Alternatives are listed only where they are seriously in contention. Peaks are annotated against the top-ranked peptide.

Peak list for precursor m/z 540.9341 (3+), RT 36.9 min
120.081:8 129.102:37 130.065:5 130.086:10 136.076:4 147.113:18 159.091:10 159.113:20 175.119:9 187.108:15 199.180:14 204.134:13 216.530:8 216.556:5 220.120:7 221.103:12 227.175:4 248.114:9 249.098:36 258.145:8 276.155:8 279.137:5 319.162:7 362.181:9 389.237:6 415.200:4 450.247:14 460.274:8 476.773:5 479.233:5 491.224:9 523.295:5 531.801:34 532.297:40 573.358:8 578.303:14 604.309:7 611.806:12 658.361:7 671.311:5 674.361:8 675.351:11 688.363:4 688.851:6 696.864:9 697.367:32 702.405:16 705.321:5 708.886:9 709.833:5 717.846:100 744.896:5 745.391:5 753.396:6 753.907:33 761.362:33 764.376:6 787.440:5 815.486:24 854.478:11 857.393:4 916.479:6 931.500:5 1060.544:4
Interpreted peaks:
immonium F	120.081
immonium W	159.091
a2	159.113
y1	175.119
b2	187.108
y3	450.247
y4	578.303
y9^2	611.806
internal PDRQSS	671.311
y11^2	717.846
y12^2	761.362
y5	764.376
Best hit: VSPDRQSSWQFQR
Probability: 0.99
Molecular formula: C70H105N23O22
Calculated mass: 1619.7805 Da
Mass error: +0.0 ppm
Intensity explained: 30%
Protein match: Filamin A-interacting protein 1-like (Filip1l, Q6P6L0)
Position in protein: 1032-1044
Protein's organism: Mus musculus
Measured neutral mass: 1619.780 Da
Residues the ladder does not order: P3-D4, R5-S8, F11-Q12

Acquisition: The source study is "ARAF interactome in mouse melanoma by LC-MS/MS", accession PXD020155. Species sampled: Mus musculus. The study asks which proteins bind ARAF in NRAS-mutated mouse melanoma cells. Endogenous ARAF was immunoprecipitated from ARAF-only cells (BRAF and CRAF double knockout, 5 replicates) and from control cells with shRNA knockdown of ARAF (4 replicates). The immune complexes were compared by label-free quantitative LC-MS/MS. The digest was prepared with trypsin. Spectra were acquired by HCD fragmentation; the instrument was Q Exactive HF-X.